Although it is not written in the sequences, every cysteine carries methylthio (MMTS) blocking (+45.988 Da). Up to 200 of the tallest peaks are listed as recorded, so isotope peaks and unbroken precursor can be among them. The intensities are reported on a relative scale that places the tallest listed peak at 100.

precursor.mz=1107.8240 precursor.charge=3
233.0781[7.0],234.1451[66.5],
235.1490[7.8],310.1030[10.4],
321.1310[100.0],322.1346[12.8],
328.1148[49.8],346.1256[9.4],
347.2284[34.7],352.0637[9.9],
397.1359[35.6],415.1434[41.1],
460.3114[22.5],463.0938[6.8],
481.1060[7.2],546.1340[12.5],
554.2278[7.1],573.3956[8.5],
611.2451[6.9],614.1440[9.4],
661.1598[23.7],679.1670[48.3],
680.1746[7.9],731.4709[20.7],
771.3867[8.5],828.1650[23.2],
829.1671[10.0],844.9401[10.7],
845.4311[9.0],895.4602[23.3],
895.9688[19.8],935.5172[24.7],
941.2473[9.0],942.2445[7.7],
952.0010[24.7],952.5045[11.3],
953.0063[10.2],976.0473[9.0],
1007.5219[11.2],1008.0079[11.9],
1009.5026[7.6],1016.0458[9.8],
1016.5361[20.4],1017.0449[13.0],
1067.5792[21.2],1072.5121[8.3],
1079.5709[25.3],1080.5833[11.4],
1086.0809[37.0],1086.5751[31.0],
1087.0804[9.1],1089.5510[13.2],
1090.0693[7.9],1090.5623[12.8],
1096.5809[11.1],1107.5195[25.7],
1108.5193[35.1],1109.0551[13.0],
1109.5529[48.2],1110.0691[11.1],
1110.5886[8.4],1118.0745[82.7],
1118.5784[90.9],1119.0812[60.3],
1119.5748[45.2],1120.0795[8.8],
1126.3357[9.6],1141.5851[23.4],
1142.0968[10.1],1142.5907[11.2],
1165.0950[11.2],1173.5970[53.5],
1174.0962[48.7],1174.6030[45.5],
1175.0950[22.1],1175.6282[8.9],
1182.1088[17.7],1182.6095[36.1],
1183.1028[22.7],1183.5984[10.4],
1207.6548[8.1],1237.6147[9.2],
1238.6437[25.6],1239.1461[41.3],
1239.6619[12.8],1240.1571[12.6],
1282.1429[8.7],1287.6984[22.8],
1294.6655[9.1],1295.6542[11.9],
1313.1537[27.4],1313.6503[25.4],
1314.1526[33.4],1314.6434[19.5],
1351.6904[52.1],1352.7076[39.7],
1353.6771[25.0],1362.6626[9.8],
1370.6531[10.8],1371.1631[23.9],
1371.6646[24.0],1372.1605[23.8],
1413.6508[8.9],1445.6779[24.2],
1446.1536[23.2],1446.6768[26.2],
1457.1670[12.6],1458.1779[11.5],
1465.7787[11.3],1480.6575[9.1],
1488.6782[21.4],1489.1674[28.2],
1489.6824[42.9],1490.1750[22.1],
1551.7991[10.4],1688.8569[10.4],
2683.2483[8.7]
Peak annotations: 234.1451 -> y2, 235.1490 -> y2 iso1, 328.1148 -> b3-H2O, 346.1256 -> b3, 347.2284 -> y3, 352.0637 -> internal SCD, 415.1434 -> b4-H2O, 460.3114 -> y4, 481.1060 -> internal ESCD, 573.3956 -> y5, 679.1670 -> b6-H2O, 680.1746 -> b6-H2O iso1, 731.4709 -> y7, 828.1650 -> b7-H2O, 829.1671 -> b7-H2O iso1, 844.9401 -> y18 2+, 895.4602 -> y19 2+, 895.9688 -> y19 2+ iso1, 935.5172 -> y9, 941.2473 -> b8-H2O, 942.2445 -> b8-H2O iso1, 952.0010 -> y20 2+, 952.5045 -> y20 2+ iso1, 953.0063 -> y20 2+ iso2, 1007.5219 -> y21-NH3 2+, 1016.0458 -> y21 2+, 1079.5709 -> y11, 1080.5833 -> y11 iso1, 1086.0809 -> y23-CH4SO 2+, 1086.5751 -> y23-CH4SO 2+ iso1, 1087.0804 -> y23-CH4SO 2+ iso2, 1089.5510 -> y22 2+, 1109.5529 -> y23-NH3 2+, 1118.0745 -> y23 2+, 1118.5784 -> y23 2+ iso1, 1119.0812 -> y23 2+ iso2, 1119.5748 -> y23 2+ iso3, 1126.3357 -> b10-H2O, 1173.5970 -> y24-NH3 2+, 1174.0962 -> y24-NH3 2+ iso1, 1174.6030 -> y24-NH3 2+ iso2, 1175.0950 -> y24-NH3 2+ iso3, 1182.1088 -> y24 2+, 1182.6095 -> y24 2+ iso1, 1183.1028 -> y24 2+ iso2, 1183.5984 -> y24 2+ iso3, 1238.6437 -> y25 2+, 1239.1461 -> y25 2+ iso1, 1294.6655 -> y14, 1313.1537 -> y26 2+, 1313.6503 -> y26 2+ iso1, 1314.1526 -> y26 2+ iso2, 1314.6434 -> y26 2+ iso3, 1351.6904 -> y15, 1370.6531 -> y27 2+, 1371.1631 -> y27 2+ iso1, 1371.6646 -> y27 2+ iso2, 1372.1605 -> y27 2+ iso3, 1488.6782 -> y29 2+, 1489.1674 -> y29 2+ iso1, 1551.7991 -> y17, 1688.8569 -> y18
Suggested sequence: ESESCDCLQGFQLTHSLGGGTGSGM[Oxidation]GTLLISK - firm
Molecular formula: C135H221N37O50S5; Calculated monoisotopic mass: 3320.4492 Da; Order not fixed by the main ion series: E1-E3, S4-C5, S16-L17, G19-T21, G22-S23, G24-M25, G26-T27, S31-K32

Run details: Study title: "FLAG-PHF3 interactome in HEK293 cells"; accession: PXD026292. The origin of the sample is Homo sapiens. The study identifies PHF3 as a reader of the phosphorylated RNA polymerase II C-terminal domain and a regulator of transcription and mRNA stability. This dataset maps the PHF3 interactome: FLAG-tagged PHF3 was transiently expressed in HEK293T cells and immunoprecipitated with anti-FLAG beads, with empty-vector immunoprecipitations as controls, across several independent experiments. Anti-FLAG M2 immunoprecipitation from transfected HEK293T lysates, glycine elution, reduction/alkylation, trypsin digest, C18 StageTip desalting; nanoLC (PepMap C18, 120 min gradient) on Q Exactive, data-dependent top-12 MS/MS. Experimental condition: strain: HEK293T; material: cells (anti-FLAG immunoprecipitate); treatment: empty vector control; time: 48 h after transfection; extract: glycine eluate, trypsin digest. The enzyme used for digestion was trypsin. Which instrument and fragmentation? Q Exactive and HCD.